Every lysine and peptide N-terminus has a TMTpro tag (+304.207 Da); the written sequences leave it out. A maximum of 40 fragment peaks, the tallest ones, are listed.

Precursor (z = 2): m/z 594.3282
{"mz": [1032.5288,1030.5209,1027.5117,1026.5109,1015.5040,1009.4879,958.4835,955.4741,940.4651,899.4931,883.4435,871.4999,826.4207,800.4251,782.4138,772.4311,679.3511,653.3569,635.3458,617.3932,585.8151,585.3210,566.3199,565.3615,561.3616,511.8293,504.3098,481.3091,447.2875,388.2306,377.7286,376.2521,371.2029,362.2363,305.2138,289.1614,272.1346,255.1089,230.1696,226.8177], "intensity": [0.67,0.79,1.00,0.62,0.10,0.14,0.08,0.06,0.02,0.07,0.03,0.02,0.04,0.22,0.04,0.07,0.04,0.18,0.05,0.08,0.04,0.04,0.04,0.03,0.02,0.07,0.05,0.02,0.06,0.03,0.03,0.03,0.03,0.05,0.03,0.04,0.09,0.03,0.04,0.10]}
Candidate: GFGSFVNR
Certainty: confident, 99%
Elemental formula: C48[13C]7H83N13[15N]2O14; Error: -0.1 ppm; Explained intensity: 22%; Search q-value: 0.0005; Protein match: DNA-binding protein HU (Bd0711, Q6MPX7); Species: Bdellovibrio bacteriovorus; Residues the ladder does not order: N7-R8
Fragment matches:
* 272.1346 = y(2)-NH3
* 289.1614 = y(2)
* 305.2138 = cleaved tag
* 362.2363 = b(1)
* 371.2029 = y(3)-NH3
* 388.2306 = y(3)
* 481.3091 = a(2)
* 566.3199 = b(3)
* 585.3210 = precursor-H2O^2+
* 585.8151 = precursor-NH3^2+
* 635.3458 = b(4)-H2O
* 653.3569 = b(4)
* 679.3511 = y(6)
* 772.4311 = a(5)
* 782.4138 = b(5)-H2O
* 800.4251 = b(5)
* 826.4207 = y(7)
* 871.4999 = a(6)
* 899.4931 = b(6)

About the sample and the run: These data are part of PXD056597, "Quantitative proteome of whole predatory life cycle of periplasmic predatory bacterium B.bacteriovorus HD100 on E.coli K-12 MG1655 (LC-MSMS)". Organism: Bdellovibrio bacteriovorus HD100. Conditions of this sample: strain: HD100 and K-12 MG1655; material: cell pellet; genotype: wild type; medium: Ca/HEPES buffer. The digest was prepared with trypsin. Spectra from Orbitrap Fusion Lumos.